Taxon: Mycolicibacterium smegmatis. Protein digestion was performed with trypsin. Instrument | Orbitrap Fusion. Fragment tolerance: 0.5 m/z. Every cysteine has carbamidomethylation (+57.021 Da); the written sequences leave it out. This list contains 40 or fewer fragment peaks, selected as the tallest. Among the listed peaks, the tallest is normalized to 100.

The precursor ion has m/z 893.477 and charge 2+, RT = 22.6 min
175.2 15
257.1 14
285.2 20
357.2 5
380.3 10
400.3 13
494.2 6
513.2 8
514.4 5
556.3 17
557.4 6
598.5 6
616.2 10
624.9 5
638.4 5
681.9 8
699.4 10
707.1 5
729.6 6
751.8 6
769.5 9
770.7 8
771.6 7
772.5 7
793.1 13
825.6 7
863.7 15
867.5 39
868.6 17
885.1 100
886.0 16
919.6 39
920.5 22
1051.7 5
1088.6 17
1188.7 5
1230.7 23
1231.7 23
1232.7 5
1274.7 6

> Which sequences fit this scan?
LTNARPVDALHSHQAR, almost certain, 99%

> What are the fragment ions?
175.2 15 y1
257.1 14 none
285.2 20 none
357.2 5 y3-NH3
380.3 10 none
400.3 13 b4
494.2 6 y4-NH3
513.2 8 none
514.4 5 none
556.3 17 b5
557.4 6 b5 13C
598.5 6 y5
616.2 10 y11^2+
624.9 5 none
638.4 5 b12^2+
681.9 8 none
699.4 10 none
707.1 5 b13^2+
729.6 6 y13^2+
751.8 6 none
769.5 9 none
770.7 8 none
771.6 7 none
772.5 7 none
793.1 13 none
825.6 7 none
863.7 15 none
867.5 39 b8
868.6 17 b8 13C
885.1 100 none
886.0 16 none
919.6 39 y8
920.5 22 none
1051.7 5 b10
1088.6 17 none
1188.7 5 b11
1230.7 23 y11
1231.7 23 none
1232.7 5 none
1274.7 6 none

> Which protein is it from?
Transcriptional regulatory protein (MSMEG_4242, A0R031), residues 108 to 123.